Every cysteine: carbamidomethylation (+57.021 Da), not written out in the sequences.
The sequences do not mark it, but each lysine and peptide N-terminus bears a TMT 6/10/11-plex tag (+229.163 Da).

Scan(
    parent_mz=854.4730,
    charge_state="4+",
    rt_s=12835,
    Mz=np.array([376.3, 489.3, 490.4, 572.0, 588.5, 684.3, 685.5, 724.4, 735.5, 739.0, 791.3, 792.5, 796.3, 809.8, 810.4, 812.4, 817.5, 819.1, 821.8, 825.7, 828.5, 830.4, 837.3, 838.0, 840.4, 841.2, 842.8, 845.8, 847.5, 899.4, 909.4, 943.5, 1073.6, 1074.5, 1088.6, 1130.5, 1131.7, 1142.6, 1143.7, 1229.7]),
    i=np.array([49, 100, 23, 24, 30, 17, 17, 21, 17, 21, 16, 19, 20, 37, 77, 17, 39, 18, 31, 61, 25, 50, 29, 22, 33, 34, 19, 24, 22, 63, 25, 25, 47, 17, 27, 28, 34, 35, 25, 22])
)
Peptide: TFQLQLLS(+79.97)PSSSVVPAFNTGTITQVIK
Confidence: 55%
Could also be: TFQLQLLSPSSS(+79.97)VVPAFNTGTITQVIK (10%); TFQLQLLSPS(+79.97)SSVVPAFNTGTITQVIK (10%); TFQLQLLSPSS(+79.97)SVVPAFNTGTITQVIK (10%); other (15%)
Neutral mass: 3413.863 Da
Fragment assignments (top candidate): y2 489.3, y13^2 810.4, b14^2 899.4, parent-H3PO4^4 830.4, y1 376.3, b7 1073.6, y5 817.5, b8-H3PO4 1142.6, b13-H2O^2 840.4, y3 588.5, y8 1088.6, y15^2 909.4, b6-NH3 or y16-H2O^2 943.5, y2 iso1 490.4, b5 847.5, b7 iso1 1074.5

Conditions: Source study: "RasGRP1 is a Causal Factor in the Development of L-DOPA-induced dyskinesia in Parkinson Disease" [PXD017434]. The biological material was derived from Mus musculus. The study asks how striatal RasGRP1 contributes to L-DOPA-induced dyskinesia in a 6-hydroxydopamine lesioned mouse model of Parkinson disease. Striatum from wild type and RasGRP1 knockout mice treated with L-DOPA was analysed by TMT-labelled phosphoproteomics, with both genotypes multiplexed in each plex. Experimental condition: material: striatum; treatment: L-DOPA; extract: phosphopeptide enrichment (Fe-NTA). Cleavage enzyme: trypsin. MS/MS on Orbitrap Fusion, fragmentation by CID. MS2 resolution: low (0.5 m/z tolerance).